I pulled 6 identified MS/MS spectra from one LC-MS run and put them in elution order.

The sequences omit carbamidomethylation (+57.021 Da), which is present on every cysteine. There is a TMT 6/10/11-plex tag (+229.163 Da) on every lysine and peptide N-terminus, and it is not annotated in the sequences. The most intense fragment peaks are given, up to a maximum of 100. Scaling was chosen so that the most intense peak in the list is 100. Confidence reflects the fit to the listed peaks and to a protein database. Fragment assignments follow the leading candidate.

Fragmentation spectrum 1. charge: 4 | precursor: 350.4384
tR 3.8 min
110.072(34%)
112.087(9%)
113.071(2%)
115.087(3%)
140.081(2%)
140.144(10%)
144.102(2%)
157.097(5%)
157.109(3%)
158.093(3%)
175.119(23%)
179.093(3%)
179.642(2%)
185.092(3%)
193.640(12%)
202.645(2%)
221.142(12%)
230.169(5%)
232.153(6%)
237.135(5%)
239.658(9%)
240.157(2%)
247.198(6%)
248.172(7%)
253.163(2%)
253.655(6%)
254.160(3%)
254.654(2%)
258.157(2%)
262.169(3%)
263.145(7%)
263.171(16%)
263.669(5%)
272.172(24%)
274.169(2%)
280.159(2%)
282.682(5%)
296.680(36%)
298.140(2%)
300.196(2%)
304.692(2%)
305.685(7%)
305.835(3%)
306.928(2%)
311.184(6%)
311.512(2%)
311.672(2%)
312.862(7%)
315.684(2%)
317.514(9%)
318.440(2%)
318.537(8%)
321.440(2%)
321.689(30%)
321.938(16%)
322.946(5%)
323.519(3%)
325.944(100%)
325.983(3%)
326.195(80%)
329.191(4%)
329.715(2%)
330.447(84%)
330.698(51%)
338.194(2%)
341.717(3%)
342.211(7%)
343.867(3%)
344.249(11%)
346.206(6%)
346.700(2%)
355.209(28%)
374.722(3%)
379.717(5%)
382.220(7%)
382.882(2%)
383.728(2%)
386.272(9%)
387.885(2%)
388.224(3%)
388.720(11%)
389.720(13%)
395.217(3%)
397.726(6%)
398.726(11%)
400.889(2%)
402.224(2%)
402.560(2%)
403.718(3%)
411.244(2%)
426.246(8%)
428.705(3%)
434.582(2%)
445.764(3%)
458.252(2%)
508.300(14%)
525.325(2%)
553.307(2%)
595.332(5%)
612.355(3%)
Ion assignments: 175.12 y(1); 272.17 y(2); 525.33 y(4); 612.36 y(5); 355.21 y(6)^2+; 386.27 b(1); 193.64 b(1)^2+; 262.17 b(2)^2+; 157.11 y(1)-18; 158.09 y(1)-17; 254.16 y(2)-18; 411.24 y(3)-17; 508.30 y(4)-17; 254.65 y(4)-17^2+; 595.33 y(5)-17; 346.21 y(6)-18^2+; 346.70 y(6)-17^2+; 389.72 y(7)-98^2+; 458.25 y(8)-98^2+; 253.16 b(2)-18^2+; 253.66 b(2)-17^2+; 296.68 b(3)-98^2+; 388.72 b(5)-98^2+; 428.71 b(5)-18^2+; 325.94 parent-98^4+; 110.07 imm H; 112.09 imm R-17; 230.17 cleaved tag; 326.20 parent-98^4+ iso1
Best hit: RHS(+79.97)PSPRPR (fairly confident)
Modified residues: phosphorylation on S3
Molecular formula: C53[13C]4H97N21[15N]O17P
Calculated monoisotopic mass: 1397.7244 Da
Bond coverage: 7 of 8

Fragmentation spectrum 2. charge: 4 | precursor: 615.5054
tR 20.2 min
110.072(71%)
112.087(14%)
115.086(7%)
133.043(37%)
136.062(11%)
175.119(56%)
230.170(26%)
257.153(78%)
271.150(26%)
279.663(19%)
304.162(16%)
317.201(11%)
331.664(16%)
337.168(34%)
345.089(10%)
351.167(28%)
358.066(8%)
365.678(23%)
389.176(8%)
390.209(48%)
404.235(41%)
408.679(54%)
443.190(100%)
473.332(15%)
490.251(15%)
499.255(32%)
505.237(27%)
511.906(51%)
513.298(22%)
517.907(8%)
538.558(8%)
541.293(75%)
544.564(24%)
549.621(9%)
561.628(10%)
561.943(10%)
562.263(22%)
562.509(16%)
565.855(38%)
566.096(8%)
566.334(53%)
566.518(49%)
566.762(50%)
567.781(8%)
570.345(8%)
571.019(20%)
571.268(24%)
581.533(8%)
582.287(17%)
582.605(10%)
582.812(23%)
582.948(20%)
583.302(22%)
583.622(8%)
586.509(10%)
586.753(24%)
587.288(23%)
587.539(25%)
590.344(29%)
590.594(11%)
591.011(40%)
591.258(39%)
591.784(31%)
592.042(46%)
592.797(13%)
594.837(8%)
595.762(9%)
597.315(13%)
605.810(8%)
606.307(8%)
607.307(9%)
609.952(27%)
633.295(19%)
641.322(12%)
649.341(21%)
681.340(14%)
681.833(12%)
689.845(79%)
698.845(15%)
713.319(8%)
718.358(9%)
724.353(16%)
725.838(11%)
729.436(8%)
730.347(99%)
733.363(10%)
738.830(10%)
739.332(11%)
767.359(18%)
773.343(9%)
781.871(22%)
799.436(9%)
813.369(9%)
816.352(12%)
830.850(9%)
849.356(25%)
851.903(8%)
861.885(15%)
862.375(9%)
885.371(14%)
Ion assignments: 175.12 y(1); 390.21 y(3); 505.24 y(4); 633.30 y(5); 730.35 y(6); 365.68 y(6)^2+; 738.83 y(12)^2+; 317.20 b(1); 404.24 b(2); 541.29 b(3); 271.15 b(3)^2+; 351.17 b(4)^2+; 816.35 b(5); 408.68 b(5)^2+; 713.32 y(6)-17; 592.80 y(10)-98^2+; 641.32 y(11)-98^2+; 689.85 y(12)-98^2+; 773.34 y(13)-98^2+; 830.85 y(14)-98^2+; 885.37 b(6)-98; 443.19 b(6)-98^2+; 725.84 b(11)-98^2+; 513.30 a(3); 591.01 parent-98^4+; 110.07 imm H; 112.09 imm R-17; 133.04 imm C(cam); 230.17 cleaved tag; 591.26 parent-98^4+ iso1; 739.33 y(12)^2+ iso1
Best hit: SSHCDS(+79.97)PPRSQT(+79.97)PQDTNR (fairly confident); else SSHCDS(+79.97)PPRS(+79.97)QTPQDTNR (doubtful)
Too few site-determining ions to place the modification firmly.
Modified residues: phosphorylation on S6 and phosphorylation on T12
Molecular formula: C88[13C]4H150N31[15N]O41P2S
Calculated monoisotopic mass: 2457.9937 Da
Bond coverage: 11 of 17

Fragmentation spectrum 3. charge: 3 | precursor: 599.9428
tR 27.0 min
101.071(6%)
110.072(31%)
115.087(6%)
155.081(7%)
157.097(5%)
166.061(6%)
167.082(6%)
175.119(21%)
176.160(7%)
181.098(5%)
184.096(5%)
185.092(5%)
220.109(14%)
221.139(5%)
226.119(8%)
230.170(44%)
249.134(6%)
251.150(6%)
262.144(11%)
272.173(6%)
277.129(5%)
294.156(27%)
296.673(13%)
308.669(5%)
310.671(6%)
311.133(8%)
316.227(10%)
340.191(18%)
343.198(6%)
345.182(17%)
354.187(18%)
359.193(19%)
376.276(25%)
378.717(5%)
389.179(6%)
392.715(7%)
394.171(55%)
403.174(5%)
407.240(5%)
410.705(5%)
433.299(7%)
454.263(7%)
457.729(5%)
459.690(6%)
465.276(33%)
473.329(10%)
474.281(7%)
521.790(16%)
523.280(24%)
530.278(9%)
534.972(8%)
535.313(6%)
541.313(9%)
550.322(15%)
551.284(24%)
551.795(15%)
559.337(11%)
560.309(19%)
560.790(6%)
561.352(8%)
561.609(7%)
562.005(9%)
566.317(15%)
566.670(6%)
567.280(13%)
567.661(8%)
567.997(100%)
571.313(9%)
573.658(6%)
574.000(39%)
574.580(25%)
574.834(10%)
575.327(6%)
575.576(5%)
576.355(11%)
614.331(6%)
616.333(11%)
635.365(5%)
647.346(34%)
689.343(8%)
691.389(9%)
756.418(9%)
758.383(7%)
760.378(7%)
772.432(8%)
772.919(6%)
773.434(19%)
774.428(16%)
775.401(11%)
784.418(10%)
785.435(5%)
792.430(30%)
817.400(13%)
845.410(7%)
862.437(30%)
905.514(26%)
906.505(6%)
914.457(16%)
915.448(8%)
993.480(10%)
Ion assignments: 175.12 y(1); 560.31 y(5); 647.35 y(6); 775.40 y(7); 862.44 y(8); 993.48 y(9); 454.26 b(2); 311.13 b(3)^2+; 403.17 b(5)^2+; 758.38 y(7)-17; 845.41 y(8)-17; 523.28 b(3)-98; 262.14 b(3)-98^2+; 310.67 b(4)-98^2+; 354.19 b(5)-98^2+; 394.17 b(5)-18^2+; 459.69 b(6)-18^2+; 567.28 parent-98^3+; 101.07 imm Q; 110.07 imm H; 230.17 cleaved tag
Best hit: SHS(+79.97)PSMSQSGSQLR (fairly confident); else S(+79.97)HSPSMSQSGSQLR (doubtful)
Too few site-determining ions to place the modification firmly.
Modified residues: phosphorylation on S3
Molecular formula: C66[13C]4H118N22[15N]O28PS
Calculated monoisotopic mass: 1796.8080 Da
Bond coverage: 8 of 13

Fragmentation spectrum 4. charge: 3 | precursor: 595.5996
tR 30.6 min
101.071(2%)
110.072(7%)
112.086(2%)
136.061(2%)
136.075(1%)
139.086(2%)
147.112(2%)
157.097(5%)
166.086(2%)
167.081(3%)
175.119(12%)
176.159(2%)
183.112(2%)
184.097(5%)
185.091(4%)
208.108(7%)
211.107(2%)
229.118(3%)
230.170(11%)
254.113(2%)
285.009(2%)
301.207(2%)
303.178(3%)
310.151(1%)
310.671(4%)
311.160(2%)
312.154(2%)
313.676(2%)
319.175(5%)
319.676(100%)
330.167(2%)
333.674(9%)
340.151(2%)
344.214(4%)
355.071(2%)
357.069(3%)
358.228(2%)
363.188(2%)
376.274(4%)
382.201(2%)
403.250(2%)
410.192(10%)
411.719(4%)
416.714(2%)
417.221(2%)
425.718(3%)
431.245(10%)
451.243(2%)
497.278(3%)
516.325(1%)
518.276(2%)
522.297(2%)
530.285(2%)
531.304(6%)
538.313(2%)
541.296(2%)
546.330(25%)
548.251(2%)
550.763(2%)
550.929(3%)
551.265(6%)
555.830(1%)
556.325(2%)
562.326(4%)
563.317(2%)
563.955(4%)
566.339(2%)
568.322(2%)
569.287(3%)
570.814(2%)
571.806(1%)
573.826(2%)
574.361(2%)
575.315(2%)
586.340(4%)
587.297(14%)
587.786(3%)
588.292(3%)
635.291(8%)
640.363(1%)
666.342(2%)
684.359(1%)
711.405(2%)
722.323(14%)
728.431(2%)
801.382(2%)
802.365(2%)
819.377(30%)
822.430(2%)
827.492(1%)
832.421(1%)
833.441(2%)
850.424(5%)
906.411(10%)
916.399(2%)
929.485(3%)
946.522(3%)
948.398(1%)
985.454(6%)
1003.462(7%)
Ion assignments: 175.12 y(1); 303.18 y(2); 417.22 y(3); 635.29 y(5); 722.32 y(6); 819.38 y(7); 410.19 y(7)^2+; 906.41 y(8); 1003.46 y(9); 550.76 y(10)^2+; 344.21 b(1); 431.25 b(2); 518.28 b(3); 985.45 y(9)-18; 587.30 b(4)-98; 684.36 b(5)-98; 948.40 b(7)-18; 403.25 a(2); 101.07 imm Q; 112.09 imm R-17; 230.17 cleaved tag
Best hit: NSSS(+79.97)PPSPSSMNQR (confident)
Modified residues: phosphorylation on S4
Molecular formula: C65[13C]4H115N21[15N]O29PS
Calculated monoisotopic mass: 1783.7763 Da
Bond coverage: 12 of 13

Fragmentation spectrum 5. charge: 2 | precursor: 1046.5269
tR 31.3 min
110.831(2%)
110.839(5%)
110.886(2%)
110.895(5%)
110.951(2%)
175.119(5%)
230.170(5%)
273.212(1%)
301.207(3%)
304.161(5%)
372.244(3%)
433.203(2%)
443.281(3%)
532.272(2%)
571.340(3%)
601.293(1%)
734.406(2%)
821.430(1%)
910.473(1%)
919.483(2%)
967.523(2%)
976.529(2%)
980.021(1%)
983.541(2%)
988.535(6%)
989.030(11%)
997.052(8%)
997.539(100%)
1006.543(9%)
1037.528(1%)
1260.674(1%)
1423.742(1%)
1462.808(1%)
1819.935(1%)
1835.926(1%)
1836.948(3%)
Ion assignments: 175.12 y(1); 304.16 y(2); 433.20 y(3); 532.27 y(4); 301.21 b(1); 372.24 b(2); 443.28 b(3); 571.34 b(4); 734.41 b(5); 821.43 b(6); 601.29 y(5)-98; 1260.67 y(9)-98; 1423.74 y(10)-98; 1462.81 b(10)-98; 910.47 b(13)-98^2+; 273.21 a(1); 997.54 parent-98^2+; 1037.53 parent-18^2+; 230.17 cleaved tag
Best hit: AAAQYSSQKS(+79.97)VEER (fairly confident); else AAAQYSS(+79.97)QKSVEER (doubtful)
Too few site-determining ions to place the modification firmly.
Modified residues: phosphorylation on S10
Molecular formula: C80[13C]8H145N22[15N]2O32P
Calculated monoisotopic mass: 2091.0403 Da
Bond coverage: 10 of 13

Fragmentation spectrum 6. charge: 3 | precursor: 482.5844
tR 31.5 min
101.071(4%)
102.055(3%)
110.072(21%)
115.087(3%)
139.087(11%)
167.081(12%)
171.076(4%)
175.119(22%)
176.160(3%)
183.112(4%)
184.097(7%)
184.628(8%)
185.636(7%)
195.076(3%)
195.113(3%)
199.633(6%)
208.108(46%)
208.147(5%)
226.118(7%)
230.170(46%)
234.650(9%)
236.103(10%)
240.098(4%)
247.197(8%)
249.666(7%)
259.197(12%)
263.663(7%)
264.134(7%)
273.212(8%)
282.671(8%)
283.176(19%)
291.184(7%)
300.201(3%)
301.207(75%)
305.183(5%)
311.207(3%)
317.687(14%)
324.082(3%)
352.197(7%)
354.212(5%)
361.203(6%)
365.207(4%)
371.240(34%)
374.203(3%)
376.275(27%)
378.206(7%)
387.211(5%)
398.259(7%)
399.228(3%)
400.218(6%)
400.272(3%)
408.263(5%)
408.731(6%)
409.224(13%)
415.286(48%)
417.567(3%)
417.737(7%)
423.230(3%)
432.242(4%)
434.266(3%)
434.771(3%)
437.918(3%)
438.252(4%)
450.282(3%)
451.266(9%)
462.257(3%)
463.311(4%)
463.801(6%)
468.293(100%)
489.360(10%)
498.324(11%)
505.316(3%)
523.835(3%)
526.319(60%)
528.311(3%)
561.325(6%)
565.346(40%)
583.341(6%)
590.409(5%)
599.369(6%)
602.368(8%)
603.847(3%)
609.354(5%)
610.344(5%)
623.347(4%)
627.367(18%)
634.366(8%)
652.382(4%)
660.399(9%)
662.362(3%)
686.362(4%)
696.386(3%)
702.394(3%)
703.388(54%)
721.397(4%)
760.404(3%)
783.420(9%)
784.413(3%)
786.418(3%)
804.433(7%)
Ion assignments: 175.12 y(1); 371.24 y(3); 468.29 y(4); 234.65 y(4)^2+; 565.35 y(5); 283.18 y(5)^2+; 301.21 b(1); 398.26 b(2); 526.32 b(3); 627.37 b(4); 354.21 y(3)-17; 450.28 y(4)-18; 451.27 y(4)-17; 634.37 y(6)-98; 317.69 y(6)-98^2+; 721.40 y(7)-98; 361.20 y(7)-98^2+; 609.35 b(4)-18; 610.34 b(4)-17; 696.39 b(5)-18; 783.42 b(6)-98; 273.21 a(1); 498.32 a(3); 599.37 a(4); 195.11 int. PP; 226.12 int. PQ; 101.07 imm Q; 230.17 cleaved tag
Best hit: APQTSS(+79.97)PPPVR (fairly confident)
Modified residues: phosphorylation on S6
Molecular formula: C57[13C]4H102N16[15N]O21P
Calculated monoisotopic mass: 1444.7278 Da
Bond coverage: 8 of 10

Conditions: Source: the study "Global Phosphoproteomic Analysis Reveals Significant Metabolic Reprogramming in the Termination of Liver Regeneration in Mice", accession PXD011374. The analysed material came from Mus musculus. Cleaved with trypsin. Measured on Q Exactive Plus (HCD).